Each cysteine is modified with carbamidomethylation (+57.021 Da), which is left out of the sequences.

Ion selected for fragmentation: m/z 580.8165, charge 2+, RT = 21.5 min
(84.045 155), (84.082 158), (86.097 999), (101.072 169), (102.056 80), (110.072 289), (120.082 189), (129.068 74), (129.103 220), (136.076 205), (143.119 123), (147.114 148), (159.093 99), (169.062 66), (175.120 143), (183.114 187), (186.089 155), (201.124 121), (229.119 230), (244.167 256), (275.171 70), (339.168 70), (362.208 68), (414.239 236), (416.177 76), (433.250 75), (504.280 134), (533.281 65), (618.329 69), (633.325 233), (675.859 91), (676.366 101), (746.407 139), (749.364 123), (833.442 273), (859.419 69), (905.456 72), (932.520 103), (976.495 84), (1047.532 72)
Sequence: [Formyl]-TVVSLTQEQK (65%) or another sequence or form (35%)
Fragment ions:
immonium L/I: 86.10
y7: 833.44
y5: 633.33
b2: 229.12
y1-H2O: 129.10
immonium Q: 101.07
immonium K-NH3: 84.08
immonium E-H2O: 84.05
y1: 147.11
y6: 746.41
a2: 201.12
y8: 932.52
a1: 102.06
y2: 275.17

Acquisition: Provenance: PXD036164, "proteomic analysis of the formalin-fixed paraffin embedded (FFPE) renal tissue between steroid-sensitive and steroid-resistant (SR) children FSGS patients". Sample species: Homo sapiens. The sample: material: kidney biopsy, formalin-fixed paraffin-embedded; clinical group: focal segmental glomerulosclerosis (children). Digestion was done with trypsin. MS/MS on Q Exactive HF, fragmentation by HCD.